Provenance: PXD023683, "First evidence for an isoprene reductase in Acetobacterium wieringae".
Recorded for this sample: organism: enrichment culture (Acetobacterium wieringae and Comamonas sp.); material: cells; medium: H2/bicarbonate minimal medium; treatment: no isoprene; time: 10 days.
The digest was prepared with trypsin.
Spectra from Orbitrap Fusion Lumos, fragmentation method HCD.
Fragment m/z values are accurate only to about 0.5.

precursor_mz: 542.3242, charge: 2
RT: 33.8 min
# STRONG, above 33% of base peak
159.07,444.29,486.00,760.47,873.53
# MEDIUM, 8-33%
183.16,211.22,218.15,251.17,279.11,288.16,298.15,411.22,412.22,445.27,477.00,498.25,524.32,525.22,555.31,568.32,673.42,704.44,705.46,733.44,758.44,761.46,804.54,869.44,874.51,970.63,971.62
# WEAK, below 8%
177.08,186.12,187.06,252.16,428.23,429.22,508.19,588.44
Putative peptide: LPLSLDQAVK (very high)
Molecular formula: C49H86N12O15
Calculated mass: 1082.6336 Da
Error: +0.3 ppm
Intensity explained: 53%
Cleavages seen: 6 of 9
Neutral mass: 1082.634 Da
Stretches of unproven order: Q7-K10
Peak annotations: 183.16 -> a2, 211.22 -> b2, 411.22 -> b4, 445.27 -> y4, 477.00 -> y9-18^2, 486.00 -> y9^2, 524.32 -> b5, 673.42 -> y6, 760.47 -> y7, 761.46 -> y7 iso1, 873.53 -> y8, 874.51 -> y8 iso1, 970.63 -> y9, 971.62 -> y9 iso1